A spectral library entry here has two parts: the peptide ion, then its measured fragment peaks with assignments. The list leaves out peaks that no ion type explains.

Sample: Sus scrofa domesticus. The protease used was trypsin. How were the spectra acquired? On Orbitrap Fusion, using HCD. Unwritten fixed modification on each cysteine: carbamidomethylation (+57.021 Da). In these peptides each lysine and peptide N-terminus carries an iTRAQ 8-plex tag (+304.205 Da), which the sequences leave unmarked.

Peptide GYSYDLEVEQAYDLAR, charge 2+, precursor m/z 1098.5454
136.076	39 "imm. Y"
175.119	100 "y1"
359.240	94 "y3"
362.229	86 "b1"
497.297	37 "a2"
525.301	28 "b2"
594.316	16 "b3-H2O"
612.324	25 "b3"
708.368	16 "y6"
784.364	20 "y13-NH3^2"
836.431	28 "y7"
890.415	54 "b5"
1003.499	23 "b6"
1064.545	27 "y9"
1132.534	33 "b7"
1193.588	18 "y10"
1231.613	35 "b8"
1306.661	49 "y11"
P(correct): 0.99

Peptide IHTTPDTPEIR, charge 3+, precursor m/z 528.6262
110.072	37 "imm. H"
175.120	28 "y1"
185.092	14 "int. PD-CO"
213.087	10 "int. PD"
227.103	9 "int. PE"
271.176	6 "y2-NH3"
278.178	25 "b2^2"
288.203	34 "y2"
314.135	6 "int. TPD"
319.698	19 "b3-H2O^2"
328.703	11 "b3^2"
370.222	6 "b4-H2O^2"
390.298	16 "a1"
418.293	100 "b1"
497.271	9 "y4-NH3"
514.299	18 "y4"
555.353	9 "b2"
615.347	45 "y5"
730.373	11 "y6"
827.427	30 "y7"
928.478	5 "y8"
P(correct): 0.99

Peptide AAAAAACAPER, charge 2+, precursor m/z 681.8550
175.119	100 "y1"
348.251	16 "a1"
376.245	89 "b1"
384.188	68 "y3-NH3"
401.214	26 "y3"
419.293	29 "a2"
447.282	40 "b2"
518.320	27 "b3"
589.355	21 "b4"
660.393	22 "b5"
703.315	15 "y6"
731.430	15 "b6"
774.362	24 "y7"
845.397	34 "y8"
916.427	41 "y9"
987.466	77 "y10"
P(correct): 0.99

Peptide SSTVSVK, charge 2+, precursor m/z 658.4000
305.208	91 "cleaved tag"
392.240	27 "b1"
451.314	100 "y1"
479.273	23 "b2"
550.385	18 "y2"
562.307	21 "b3-H2O"
580.318	29 "b3"
637.413	43 "y3"
649.384	17 "parent-H2O^2"
679.384	31 "b4"
748.409	29 "b5-H2O"
766.420	35 "b5"
847.488	22 "b6-H2O"
865.481	23 "b6"
924.558	19 "y6"
P(correct): 0.99

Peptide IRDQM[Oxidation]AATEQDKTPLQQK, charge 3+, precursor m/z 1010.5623
418.292	17 "b1"
451.313	63 "y1"
562.347	17 "y2-NH3"
574.393	10 "b2"
579.375	21 "y2"
672.391	10 "b3-NH3"
689.419	55 "b3"
707.431	17 "y3"
725.959	34 "y7^2"
900.536	14 "y5-NH3"
917.567	100 "y5"
989.227	82 "parent-CH4SO^3"
1006.531	12 "b12^2"
1018.619	23 "y6"
1025.066	14 "y13-NH3^2"
1048.054	11 "b13-H2O^2"
1272.682	14 "b9-CH4SO"
1515.763	40 "b11-CH4SO"
1579.762	12 "b11"
P(correct): 0.99

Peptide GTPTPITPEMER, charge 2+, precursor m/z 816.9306
175.119	37 "y1"
199.108	10 "int. TP"
227.103	10 "int. PE"
312.192	10 "int. TPI"
362.229	82 "b1"
418.178	6 "y3-NH3"
435.204	23 "y3"
435.283	30 "a2"
445.267	34 "b2-H2O"
463.277	49 "b2"
487.185	7 "int. PEME"
643.374	8 "b4-H2O"
644.272	19 "y5-NH3"
661.391	9 "b4"
745.320	7 "y6-NH3"
762.346	15 "y6"
807.927	16 "parent-H2O^2"
871.516	7 "b6"
972.480	43 "y8"
1073.533	7 "y9"
1170.584	100 "y10"
1271.634	13 "y11"
P(correct): 0.99